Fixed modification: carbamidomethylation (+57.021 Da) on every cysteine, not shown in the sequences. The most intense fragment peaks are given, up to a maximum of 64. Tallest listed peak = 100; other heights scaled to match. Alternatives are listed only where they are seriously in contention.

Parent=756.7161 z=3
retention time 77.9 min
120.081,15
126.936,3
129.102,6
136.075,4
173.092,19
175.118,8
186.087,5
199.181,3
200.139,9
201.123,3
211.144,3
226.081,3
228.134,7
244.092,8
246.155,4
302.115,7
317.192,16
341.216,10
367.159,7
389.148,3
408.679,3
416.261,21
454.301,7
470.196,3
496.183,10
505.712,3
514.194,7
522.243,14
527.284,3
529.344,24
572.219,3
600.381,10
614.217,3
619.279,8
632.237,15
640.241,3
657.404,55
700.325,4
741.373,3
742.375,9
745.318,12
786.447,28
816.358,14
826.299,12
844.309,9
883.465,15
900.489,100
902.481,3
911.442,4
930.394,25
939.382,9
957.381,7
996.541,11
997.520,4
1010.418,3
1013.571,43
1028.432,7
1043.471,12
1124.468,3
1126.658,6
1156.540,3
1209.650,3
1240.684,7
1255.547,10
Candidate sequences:
1. (pyro)-QTPGM(ox)SGADLANLLNEGAIVAAR [0.99]
PTMs: cyclisation to pyroglutamate on the N-terminus and oxidation on M5
Molecular formula: C95H158N28O34S
Mass error: +2.1 ppm
Share of listed intensity explained: 70%
Backbone bonds with an ion: 16 of 22
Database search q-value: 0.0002
Measured neutral mass: 2267.126 Da
Residues whose order the peaks leave open: Q1-G4, S6-D9
Fragment matches: 900.49 = y9; 657.40 = y7; 1013.57 = y10; 786.45 = y8; 529.34 = y5; 416.26 = y4; 317.19 = y3; 883.47 = y9-NH3; 826.30 = b9-H2O; 996.54 = y10-NH3; 1255.55 = b13; 341.22 = int. NLL; 496.18 = b5-H2O; 600.38 = y6; 939.38 = b10-H2O; 200.14 = int. NL-CO; 844.31 = b9; 244.09 = int. NE; 175.12 = y1; 302.12 = int. PGM(ox); 514.19 = b5; 957.38 = b10; 228.13 = int. NL; 1028.43 = b11; 1240.68 = y12; 367.16 = b4; 1126.66 = y11; 186.09 = int. AN; 246.16 = y2; 640.24 = b7-H2O; 389.15 = int. PGM(ox)S; 1010.42 = b11-H2O; 226.08 = int. NE-H2O; 1124.47 = b12-H2O

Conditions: Digest: trypsin. Note that fragmentation was by HCD.